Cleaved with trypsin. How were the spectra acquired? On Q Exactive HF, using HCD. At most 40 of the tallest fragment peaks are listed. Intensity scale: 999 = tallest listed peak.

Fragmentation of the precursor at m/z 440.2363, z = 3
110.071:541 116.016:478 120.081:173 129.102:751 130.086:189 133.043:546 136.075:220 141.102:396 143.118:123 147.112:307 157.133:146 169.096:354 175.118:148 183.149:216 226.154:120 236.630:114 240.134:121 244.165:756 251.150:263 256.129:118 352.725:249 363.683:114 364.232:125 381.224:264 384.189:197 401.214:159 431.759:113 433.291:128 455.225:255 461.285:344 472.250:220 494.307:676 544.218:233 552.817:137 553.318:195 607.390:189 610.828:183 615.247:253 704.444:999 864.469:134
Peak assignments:
- 147.112: y(1)
- 244.165: y(2)
- 381.224: y(3)
- 494.307: y(4)
- 607.390: y(5)
- 704.444: y(6)
- 352.725: y(6)²⁺
- 864.469: y(7)
- 169.096: b(2)
- 240.134: b(3)
- 455.225: b(5)
- 129.102: y(1)-H2O
- 130.086: y(1)-NH3
- 226.154: y(2)-H2O
- 141.102: a(2)
- 251.150: int IH
- 256.129: int PAS
- 364.232: int IIH
- 384.189: int PASQ
- 461.285: int PIIH
- 544.218: int PASQC[+57.0215]
- 110.071: Imm-H
- 133.043: Imm-C(cam)
Putative peptide: APASQC[+57.0215]PIIHPK
Confidence: 99%
Mods: carbamidomethylation on C6
Elemental formula: C58H95N17O16S
Calculated monoisotopic mass: 1317.6863 Da
Error: +0.6 ppm
Cleavage: one end was not made by the enzyme